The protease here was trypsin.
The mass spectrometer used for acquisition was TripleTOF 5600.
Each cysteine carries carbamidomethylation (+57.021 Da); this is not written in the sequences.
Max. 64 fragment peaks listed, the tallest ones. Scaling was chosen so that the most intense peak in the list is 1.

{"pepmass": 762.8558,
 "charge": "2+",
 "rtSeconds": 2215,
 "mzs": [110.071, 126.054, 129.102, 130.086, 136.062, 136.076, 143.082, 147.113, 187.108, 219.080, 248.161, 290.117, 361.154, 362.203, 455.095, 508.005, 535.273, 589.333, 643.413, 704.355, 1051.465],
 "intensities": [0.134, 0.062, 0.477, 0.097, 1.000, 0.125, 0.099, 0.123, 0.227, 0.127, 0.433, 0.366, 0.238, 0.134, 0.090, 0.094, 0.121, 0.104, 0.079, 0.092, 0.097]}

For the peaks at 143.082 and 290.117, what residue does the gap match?
The match is methionine (M) with oxidation: gap 147.035, residue mass 147.035.

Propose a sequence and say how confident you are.
#1 AAM(+15.99)ALNCEIATDTK (confidence 99%)

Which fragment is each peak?
y1 +K at 147.113 | y2 +T at 248.161 | y5 +ATD at 535.273 | y9 at 1051.465 | b2 +AA at 143.082 | b3 +M(+15.99) at 290.117 | b4 +A at 361.154 | y1-H2O at 129.102 | y1-NH3 at 130.086

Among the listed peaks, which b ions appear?
b2, b3 and b4.